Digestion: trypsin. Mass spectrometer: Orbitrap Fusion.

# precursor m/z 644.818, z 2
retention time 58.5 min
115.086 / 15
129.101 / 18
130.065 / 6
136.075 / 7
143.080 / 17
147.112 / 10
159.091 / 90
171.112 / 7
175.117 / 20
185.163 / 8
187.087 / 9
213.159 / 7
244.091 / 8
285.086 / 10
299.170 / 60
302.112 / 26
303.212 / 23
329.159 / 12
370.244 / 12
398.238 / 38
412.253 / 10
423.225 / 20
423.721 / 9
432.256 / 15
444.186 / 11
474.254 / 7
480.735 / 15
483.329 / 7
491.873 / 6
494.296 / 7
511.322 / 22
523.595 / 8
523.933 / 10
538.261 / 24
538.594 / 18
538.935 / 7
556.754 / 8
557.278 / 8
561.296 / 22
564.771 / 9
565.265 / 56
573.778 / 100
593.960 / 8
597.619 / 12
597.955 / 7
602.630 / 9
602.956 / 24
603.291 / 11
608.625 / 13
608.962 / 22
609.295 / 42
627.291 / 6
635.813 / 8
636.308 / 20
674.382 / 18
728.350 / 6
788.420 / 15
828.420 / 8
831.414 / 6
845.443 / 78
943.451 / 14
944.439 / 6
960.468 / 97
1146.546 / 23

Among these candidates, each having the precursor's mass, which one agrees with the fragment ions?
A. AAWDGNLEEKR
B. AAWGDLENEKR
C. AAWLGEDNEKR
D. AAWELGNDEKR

Answer: A
Match counts for b and y ions: 16 for A, 11 for B, 10 for C and 10 for D.

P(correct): 99%
Assignments:
115.086 a2
143.080 b2
159.091 W immonium
175.117 y1
302.112 int(WD)
303.212 y2
329.159 b3
423.225 y7 2+
432.256 y3
444.186 b4
480.735 y8 2+
561.296 y4
564.771 y9-H2O 2+
565.265 y9-NH3 2+
573.778 y9 2+
609.295 y10 2+
635.813 parent-H2O 2+
674.382 y5
788.420 y6
828.420 y7-NH3
845.443 y7
943.451 y8-NH3
960.468 y8
1146.546 y9